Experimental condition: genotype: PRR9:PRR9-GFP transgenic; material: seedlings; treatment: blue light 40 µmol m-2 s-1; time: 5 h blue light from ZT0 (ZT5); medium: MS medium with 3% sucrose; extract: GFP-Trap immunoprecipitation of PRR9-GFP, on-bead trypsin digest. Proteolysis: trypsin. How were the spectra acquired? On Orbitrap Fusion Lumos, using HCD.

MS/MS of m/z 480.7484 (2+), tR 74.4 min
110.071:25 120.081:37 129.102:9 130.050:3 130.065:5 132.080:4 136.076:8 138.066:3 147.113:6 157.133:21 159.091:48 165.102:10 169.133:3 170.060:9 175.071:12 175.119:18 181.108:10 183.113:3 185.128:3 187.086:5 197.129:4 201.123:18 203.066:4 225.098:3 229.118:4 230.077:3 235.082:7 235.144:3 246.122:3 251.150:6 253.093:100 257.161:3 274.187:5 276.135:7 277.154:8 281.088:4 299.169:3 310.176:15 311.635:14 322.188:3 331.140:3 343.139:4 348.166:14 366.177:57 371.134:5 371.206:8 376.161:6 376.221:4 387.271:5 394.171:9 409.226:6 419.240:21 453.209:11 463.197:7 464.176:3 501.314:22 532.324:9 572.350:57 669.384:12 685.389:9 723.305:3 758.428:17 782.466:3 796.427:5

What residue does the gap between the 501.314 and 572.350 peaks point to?
The spacing of 71.036 matches alanine (A), whose residue mass is 71.037.

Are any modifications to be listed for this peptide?
Nope.

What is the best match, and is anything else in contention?
DSWANLVR
Confidence: very high

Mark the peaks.
y1 175.12
y2 274.19
y3 387.27
y4 501.31
y5 572.35
y6 758.43
b2 203.07
y2-NH3 257.16
y6-NH3^2 371.21
b3-H2O 371.13
a2 175.07
int. ANL 299.17
immonium W 159.09
Further peaks fit a co-eluting peptide: ALDNDQLHIPFR [z=3] - b2 185.13, y2 322.19, y3 419.24, y4 532.32, y5 669.38, y6 782.47